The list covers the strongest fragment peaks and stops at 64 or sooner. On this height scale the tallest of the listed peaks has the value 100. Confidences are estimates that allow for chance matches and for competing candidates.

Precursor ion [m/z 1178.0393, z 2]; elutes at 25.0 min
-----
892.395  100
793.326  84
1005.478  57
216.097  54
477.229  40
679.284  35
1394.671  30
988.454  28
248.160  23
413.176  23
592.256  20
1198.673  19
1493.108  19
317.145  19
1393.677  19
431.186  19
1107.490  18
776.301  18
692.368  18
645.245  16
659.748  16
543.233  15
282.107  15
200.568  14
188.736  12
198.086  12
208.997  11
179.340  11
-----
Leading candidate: TNTNTNTNTSTTVIVNSDNDTK (0.99)
Mods: none; Mass error: -8.2 ppm; Protein: Peptidase family M56, BlaR1 (Fjoh_2771, A5FG75); Position in protein: 416-437; Residues the ladder does not order: T1-N2, T5-T9, S10-V13, N19-D20, T21-K22
Explained peaks: 248.16 [y2], 477.23 [y4], 592.26 [y5], 679.28 [y6], 793.33 [y7], 892.40 [y8], 1005.48 [y9], 1393.68 [y13], 216.10 [b2], 317.15 [b3], 431.19 [b4], 776.30 [y7-17], 988.45 [y9-17], 198.09 [b2-18], 413.18 [b4-18], 1394.67 [y13 isotope]

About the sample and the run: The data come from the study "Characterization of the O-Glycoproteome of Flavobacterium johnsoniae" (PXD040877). Taxon: Flavobacterium johnsoniae UW101. Conditions of this sample: strain: UW101; material: soluble fraction; extract: SDS-PAGE gel bands, trypsin digest. Enzyme used for proteolysis: trypsin. Measured on Orbitrap Fusion Lumos.